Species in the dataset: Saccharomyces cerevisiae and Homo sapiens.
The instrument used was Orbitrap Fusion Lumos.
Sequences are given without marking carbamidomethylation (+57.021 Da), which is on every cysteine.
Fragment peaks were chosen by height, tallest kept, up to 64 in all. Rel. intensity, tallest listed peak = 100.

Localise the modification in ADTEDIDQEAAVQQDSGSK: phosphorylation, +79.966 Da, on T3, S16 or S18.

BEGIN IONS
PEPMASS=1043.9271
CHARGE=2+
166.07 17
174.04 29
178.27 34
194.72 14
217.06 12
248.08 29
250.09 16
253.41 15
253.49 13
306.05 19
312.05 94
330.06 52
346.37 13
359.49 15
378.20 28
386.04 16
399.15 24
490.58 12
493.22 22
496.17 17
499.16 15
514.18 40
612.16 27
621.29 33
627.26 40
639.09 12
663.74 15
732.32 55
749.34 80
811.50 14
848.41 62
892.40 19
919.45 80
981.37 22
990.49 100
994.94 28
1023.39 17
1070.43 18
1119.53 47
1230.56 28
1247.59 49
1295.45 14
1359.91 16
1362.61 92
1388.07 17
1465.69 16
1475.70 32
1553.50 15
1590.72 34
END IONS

It is on T3, making the peptide ADT[+79.9663]EDIDQEAAVQQDSGSK. y(9) at 919.45, y(10) at 990.49 and y(13) at 1362.61 will fit T3 but will not fit S16. Ion(s) y(9) at 919.45, y(10) at 990.49 and y(13) at 1362.61: match for T3, no match for S18.

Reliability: 99%
Annotation:
- 378.20: y(4)
- 493.22: y(5)
- 621.29: y(6)
- 749.34: y(7)
- 848.41: y(8)
- 919.45: y(9)
- 990.49: y(10)
- 1119.53: y(11)
- 1247.59: y(12)
- 1362.61: y(13)
- 1475.70: y(14)
- 1590.72: y(15)
- 612.16: b(5)
- 732.32: y(7)-17
- 1230.56: y(12)-17
- 399.15: b(4)-98
- 514.18: b(5)-98
- 627.26: b(6)-98
- 1070.43: b(10)-98
- 994.94: p-98^2+